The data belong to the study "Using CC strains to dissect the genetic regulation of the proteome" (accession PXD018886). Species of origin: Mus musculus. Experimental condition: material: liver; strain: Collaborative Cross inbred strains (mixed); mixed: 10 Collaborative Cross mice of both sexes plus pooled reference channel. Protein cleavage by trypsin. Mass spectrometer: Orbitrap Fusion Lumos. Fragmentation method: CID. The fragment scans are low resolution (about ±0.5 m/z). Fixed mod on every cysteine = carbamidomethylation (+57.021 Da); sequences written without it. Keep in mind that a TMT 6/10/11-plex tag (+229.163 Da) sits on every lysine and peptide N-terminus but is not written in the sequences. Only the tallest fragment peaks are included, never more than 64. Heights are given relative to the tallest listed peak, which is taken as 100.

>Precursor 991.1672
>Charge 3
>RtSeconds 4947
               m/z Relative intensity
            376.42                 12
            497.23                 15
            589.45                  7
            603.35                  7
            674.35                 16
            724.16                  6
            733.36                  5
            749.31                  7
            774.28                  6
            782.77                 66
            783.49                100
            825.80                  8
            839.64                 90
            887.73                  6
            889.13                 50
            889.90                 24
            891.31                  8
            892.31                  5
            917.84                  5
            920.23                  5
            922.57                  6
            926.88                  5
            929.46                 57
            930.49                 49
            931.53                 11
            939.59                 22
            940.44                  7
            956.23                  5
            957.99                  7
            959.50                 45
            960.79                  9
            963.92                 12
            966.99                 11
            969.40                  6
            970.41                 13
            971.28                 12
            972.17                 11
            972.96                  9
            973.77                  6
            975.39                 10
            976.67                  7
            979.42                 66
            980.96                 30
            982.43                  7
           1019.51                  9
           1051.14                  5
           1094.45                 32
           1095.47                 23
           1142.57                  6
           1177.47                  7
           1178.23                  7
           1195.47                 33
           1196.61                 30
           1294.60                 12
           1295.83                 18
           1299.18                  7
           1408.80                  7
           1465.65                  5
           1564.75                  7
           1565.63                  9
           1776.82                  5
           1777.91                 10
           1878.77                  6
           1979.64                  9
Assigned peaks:
ion	m/z
y(1)	376.42
y(4)	749.31
y(6)++	497.23
y(7)	1094.45
y(8)	1195.47
y(9)	1294.60
b(4)	674.35
b(6)	891.31
b(8)	1019.51
b(10)	1177.47
b(12)	1465.65
b(12)++	733.36
b(13)	1564.75
b(13)++	782.77
b(14)++	839.64
b(15)	1776.82
b(15)++	889.13
y(6)-H2O	975.39
y(13)-NH3	1777.91
b(12)-H2O++	724.16
b(17)-H2O++	980.96
b(16)++ or y(14)-H2O++	939.59
b(6) isotope	892.31
y(7) isotope	1095.47
y(8) isotope	1196.61
Best match: EMLAGCGAGTCQVIVTTPM(+15.99)EMLK (leaning) or EMLAGCGAGTCQVIVTTPMEM(+15.99)LK (doubtful)
Organism: Mus musculus | Measured neutral mass: 2970.480 Da